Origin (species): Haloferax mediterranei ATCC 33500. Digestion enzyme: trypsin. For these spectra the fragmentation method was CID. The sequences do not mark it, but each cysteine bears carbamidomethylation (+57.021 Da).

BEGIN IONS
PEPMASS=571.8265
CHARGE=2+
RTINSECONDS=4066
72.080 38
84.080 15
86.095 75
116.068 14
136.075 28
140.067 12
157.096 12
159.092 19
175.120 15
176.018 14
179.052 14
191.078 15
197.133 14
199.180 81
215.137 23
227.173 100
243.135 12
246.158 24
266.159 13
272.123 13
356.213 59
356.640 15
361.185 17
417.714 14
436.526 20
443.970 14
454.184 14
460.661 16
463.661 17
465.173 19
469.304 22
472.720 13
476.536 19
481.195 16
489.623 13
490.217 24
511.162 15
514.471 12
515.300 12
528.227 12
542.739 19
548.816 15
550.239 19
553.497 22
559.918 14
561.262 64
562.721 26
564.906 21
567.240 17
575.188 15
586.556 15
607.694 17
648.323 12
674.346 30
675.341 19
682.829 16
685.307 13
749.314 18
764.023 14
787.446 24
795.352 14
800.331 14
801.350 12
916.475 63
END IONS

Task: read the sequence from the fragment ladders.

Neutral precursor mass: 1141.638 Da, from m/z 571.8265 at charge 2+.

y series from the C-terminal end, starting value H2O + H+ (19.018):
y1 175.120: +156.102 = R
y2 246.158: +71.038 = A
y3 361.185: +115.027 = D
y4 490.217: +129.032 = E
y5 561.262: +71.045 = A
y6 674.346: +113.084 = L/I
y7 787.446: +113.100 = L/I
y8 916.475: +129.029 = E
MH+ - last y ion: 226.17 = possibly L/I + L/I

Reading the b ions from the N-terminus, with a proton (1.007) as the start:
b2 227.173: +226.166 = possibly L/I + L/I
b3 356.213: +129.040 = E
b4 469.304: +113.091 = L/I

What the steps support is [gap 226.166]ELLAEDAR; they leave the rest open. L = Leu or Ile.

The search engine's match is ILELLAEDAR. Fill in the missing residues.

Gap 226.166 -> IL (226.168)
Whole peptide: calculated 1141.634 Da, measured 1141.638.

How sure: 0.99
Peak identities: 227.173 (b2) | 199.180 (a2) | 86.095 (imm. L/I) | 561.262 (y5) | 916.475 (y8) | 356.213 (b3) | 674.346 (y6) | 787.446 (y7) | 246.158 (y2) | 490.217 (y4) | 215.137 (internal-LE-CO) | 469.304 (b4) | 361.185 (y3) | 175.120 (y1) | 243.135 (internal-LE)